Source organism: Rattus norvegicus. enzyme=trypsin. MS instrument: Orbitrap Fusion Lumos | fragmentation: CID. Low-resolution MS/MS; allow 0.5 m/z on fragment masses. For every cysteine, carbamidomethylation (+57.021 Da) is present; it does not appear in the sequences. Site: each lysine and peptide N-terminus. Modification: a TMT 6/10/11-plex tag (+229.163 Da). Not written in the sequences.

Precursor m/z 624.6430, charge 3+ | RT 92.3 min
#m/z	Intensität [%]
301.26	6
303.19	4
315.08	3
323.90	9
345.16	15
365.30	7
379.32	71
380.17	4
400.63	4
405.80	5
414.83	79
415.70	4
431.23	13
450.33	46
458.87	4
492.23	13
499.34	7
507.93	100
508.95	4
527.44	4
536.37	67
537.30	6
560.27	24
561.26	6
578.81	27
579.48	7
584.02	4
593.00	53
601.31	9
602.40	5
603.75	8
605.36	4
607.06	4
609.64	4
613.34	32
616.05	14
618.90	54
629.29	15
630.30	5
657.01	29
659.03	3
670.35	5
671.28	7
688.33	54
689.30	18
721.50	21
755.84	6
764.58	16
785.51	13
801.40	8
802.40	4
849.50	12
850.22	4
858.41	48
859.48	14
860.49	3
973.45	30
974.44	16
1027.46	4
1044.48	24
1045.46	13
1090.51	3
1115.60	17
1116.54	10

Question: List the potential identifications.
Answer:
* DFHQAADGIQEQQR (confidence 0.99)

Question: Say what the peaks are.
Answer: [(303.19, "y2"), (345.16, "b1"), (379.32, "b4²⁺"), (414.83, "b5²⁺"), (431.23, "y3"), (450.33, "b6²⁺"), (492.23, "b2"), (507.93, "b7²⁺"), (536.37, "b8²⁺"), (560.27, "y4"), (561.26, "y4 iso1"), (593.00, "b9²⁺"), (601.31, "a3"), (618.90, "p-H2O³⁺"), (629.29, "b3"), (630.30, "b3 iso1"), (657.01, "b10²⁺"), (670.35, "y5-H2O"), (671.28, "y5-NH3"), (688.33, "y5"), (689.30, "y5 iso1"), (721.50, "b11²⁺"), (764.58, "y13²⁺"), (785.51, "b12²⁺"), (801.40, "y6"), (802.40, "y6 iso1"), (849.50, "b13²⁺"), (858.41, "y7"), (859.48, "y7 iso1"), (973.45, "y8"), (974.44, "y8 iso1"), (1027.46, "y9-NH3"), (1044.48, "y9"), (1045.46, "y9 iso1"), (1115.60, "y10"), (1116.54, "y10 iso1")]

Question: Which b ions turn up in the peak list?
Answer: b1, b2, b3, b4, b5, b6, b7, b8, b9, b10, b11, b12 and b13.

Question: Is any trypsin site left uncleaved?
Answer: None were missed.

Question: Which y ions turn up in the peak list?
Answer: y2, y3, y4, y5, y6, y7, y8, y9, y10 and y13.